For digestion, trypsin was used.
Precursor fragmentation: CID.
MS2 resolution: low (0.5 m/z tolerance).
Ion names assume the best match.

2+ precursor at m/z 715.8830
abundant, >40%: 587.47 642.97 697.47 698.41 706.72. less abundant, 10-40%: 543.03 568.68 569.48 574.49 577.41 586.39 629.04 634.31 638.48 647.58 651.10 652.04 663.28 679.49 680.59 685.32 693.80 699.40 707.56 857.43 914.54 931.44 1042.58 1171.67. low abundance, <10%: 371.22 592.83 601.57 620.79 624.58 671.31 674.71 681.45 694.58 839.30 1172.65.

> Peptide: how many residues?
A total of 12 residues.

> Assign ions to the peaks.
* 371.22 = b3
* 574.49 = y5
* 586.39 = b10^2+ or a5
* 642.97 = b11^2+
* 706.72 = precursor-H2O^2+
* 857.43 = b7
* 914.54 = b8
* 931.44 = y8
* 1042.58 = b9
* 1171.67 = b10
* 1172.65 = b10 isotope

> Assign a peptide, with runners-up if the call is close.
TLRENNEGKEIK (confidence 99%)

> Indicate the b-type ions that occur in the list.
b3, b7, b8, b9, b10 and b11.

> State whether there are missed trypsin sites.
No cut occurred after R3 and K9, so the count is 2.

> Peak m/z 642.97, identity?
m/z: 642.97 | Ion: b11^2+ | Description: the first 11 residues (TLRENNEGKEI), charge 2+

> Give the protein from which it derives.
Dihydroxy-acid dehydratase (ilvD, A6QIQ0), residues 348 to 359.